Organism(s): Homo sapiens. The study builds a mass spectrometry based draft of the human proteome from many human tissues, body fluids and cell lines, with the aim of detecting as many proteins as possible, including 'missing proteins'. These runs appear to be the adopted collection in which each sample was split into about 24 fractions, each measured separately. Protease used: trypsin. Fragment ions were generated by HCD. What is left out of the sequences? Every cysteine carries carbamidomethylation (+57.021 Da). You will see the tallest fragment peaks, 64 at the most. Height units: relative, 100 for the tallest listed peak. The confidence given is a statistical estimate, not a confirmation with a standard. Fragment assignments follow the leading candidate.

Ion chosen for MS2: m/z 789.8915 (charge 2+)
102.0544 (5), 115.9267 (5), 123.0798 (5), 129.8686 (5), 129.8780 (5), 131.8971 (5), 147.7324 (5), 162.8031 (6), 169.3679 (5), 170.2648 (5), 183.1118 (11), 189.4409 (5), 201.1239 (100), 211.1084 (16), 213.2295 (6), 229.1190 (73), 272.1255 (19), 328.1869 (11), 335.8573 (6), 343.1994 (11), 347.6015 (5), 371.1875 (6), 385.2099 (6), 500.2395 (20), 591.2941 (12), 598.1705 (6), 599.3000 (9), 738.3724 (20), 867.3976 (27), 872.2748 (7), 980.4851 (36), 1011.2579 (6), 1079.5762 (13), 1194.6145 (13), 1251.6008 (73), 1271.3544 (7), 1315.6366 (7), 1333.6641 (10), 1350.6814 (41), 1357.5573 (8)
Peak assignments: 591.2941 is y5+; 867.3976 is y7+; 980.4851 is y8+; 1251.6008 is y11+; 1350.6814 is y12+; 229.1190 is b2+; 328.1869 is b3+; 385.2099 is b4+; 500.2395 is b5+; 599.3000 is b6+; 1333.6641 is y12-NH3+; 211.1084 is b2-H2O+; 102.0544 is a1+; 201.1239 is a2+; 272.1255 is int. VGD
Peptide call: (ac)-SVVGDVLEFGNSWK (99%)
Mods: acetylation on the N-terminus
Backbone bonds with an ion: 7 of 13
Protein match: Mucin-5AC (MUC5AC, P98088)
Species: Homo sapiens
Measured neutral mass: 1577.768 Da